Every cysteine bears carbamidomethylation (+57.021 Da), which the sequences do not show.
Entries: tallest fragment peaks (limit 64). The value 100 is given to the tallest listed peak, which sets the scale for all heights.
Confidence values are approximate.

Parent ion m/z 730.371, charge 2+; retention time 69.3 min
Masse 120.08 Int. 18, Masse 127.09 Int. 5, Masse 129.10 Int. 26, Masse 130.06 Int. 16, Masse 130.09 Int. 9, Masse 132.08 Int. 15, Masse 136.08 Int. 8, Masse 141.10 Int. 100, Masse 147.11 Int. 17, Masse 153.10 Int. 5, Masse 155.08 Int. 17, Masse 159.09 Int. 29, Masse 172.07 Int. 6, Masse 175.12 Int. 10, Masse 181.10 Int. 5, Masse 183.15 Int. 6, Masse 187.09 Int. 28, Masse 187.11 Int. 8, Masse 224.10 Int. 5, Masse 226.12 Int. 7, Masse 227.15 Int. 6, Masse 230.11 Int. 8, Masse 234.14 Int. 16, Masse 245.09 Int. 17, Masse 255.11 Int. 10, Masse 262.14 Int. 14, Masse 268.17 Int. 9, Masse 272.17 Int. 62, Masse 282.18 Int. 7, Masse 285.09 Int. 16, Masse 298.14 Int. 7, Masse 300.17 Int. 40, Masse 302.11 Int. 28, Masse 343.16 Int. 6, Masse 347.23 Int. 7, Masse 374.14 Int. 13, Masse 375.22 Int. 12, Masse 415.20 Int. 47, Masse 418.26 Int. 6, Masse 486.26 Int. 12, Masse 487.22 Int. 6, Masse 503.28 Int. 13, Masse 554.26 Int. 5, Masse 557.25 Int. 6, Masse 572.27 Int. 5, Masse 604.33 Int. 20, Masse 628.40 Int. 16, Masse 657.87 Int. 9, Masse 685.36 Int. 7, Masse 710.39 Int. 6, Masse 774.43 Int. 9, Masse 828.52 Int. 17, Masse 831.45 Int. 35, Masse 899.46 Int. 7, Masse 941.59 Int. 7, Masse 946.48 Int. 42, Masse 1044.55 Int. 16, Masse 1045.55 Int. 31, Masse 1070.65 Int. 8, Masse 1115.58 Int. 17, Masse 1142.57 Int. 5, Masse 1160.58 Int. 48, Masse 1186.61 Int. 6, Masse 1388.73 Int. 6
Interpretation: LWDVDGGLTQIDK
How sure: confident, 99%
PTMs: none
Formula: C65H102N16O22
Theoretical neutral mass: 1458.7355 Da
Share of listed intensity explained: 50%
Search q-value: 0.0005
Taxon: Mus musculus
Precursor neutral mass: 1458.727 Da
Order not shown by the fragments: L1-W2, G7-L8
Fragment annotation:
Masse 120.08 Int. 18 ?, Masse 127.09 Int. 5 ?, Masse 129.10 Int. 26 y1-H2O, Masse 130.06 Int. 16 ?, Masse 130.09 Int. 9 y1-NH3, Masse 132.08 Int. 15 ?, Masse 136.08 Int. 8 ?, Masse 141.10 Int. 100 ?, Masse 147.11 Int. 17 y1, Masse 153.10 Int. 5 ?, Masse 155.08 Int. 17 ?, Masse 159.09 Int. 29 W immonium, Masse 172.07 Int. 6 ?, Masse 175.12 Int. 10 ?, Masse 181.10 Int. 5 ?, Masse 183.15 Int. 6 ?, Masse 187.09 Int. 28 ?, Masse 187.11 Int. 8 ?, Masse 224.10 Int. 5 ?, Masse 226.12 Int. 7 ?, Masse 227.15 Int. 6 ?, Masse 230.11 Int. 8 int. TQ, Masse 234.14 Int. 16 ?, Masse 245.09 Int. 17 ?, Masse 255.11 Int. 10 ?, Masse 262.14 Int. 14 y2, Masse 268.17 Int. 9 ?, Masse 272.17 Int. 62 a2, Masse 282.18 Int. 7 ?, Masse 285.09 Int. 16 ?, Masse 298.14 Int. 7 ?, Masse 300.17 Int. 40 b2, Masse 302.11 Int. 28 int. WD, Masse 343.16 Int. 6 int. DGGL, Masse 347.23 Int. 7 ?, Masse 374.14 Int. 13 ?, Masse 375.22 Int. 12 y3, Masse 415.20 Int. 47 b3, Masse 418.26 Int. 6 ?, Masse 486.26 Int. 12 y4-NH3, Masse 487.22 Int. 6 ?, Masse 503.28 Int. 13 y4, Masse 554.26 Int. 5 ?, Masse 557.25 Int. 6 ?, Masse 572.27 Int. 5 ?, Masse 604.33 Int. 20 y5, Masse 628.40 Int. 16 ?, Masse 657.87 Int. 9 ?, Masse 685.36 Int. 7 ?, Masse 710.39 Int. 6 ?, Masse 774.43 Int. 9 y7, Masse 828.52 Int. 17 ?, Masse 831.45 Int. 35 y8, Masse 899.46 Int. 7 ?, Masse 941.59 Int. 7 ?, Masse 946.48 Int. 42 y9, Masse 1044.55 Int. 16 ?, Masse 1045.55 Int. 31 y10, Masse 1070.65 Int. 8 ?, Masse 1115.58 Int. 17 ?, Masse 1142.57 Int. 5 y11-H2O, Masse 1160.58 Int. 48 y11, Masse 1186.61 Int. 6 ?, Masse 1388.73 Int. 6 ?

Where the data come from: The origin of the sample is Mus musculus. Conditions of this sample: material: male germ cells; fraction: fraction 5. Digestion enzyme: trypsin. The instrument in this experiment was Q Exactive HF; ions were fragmented by HCD.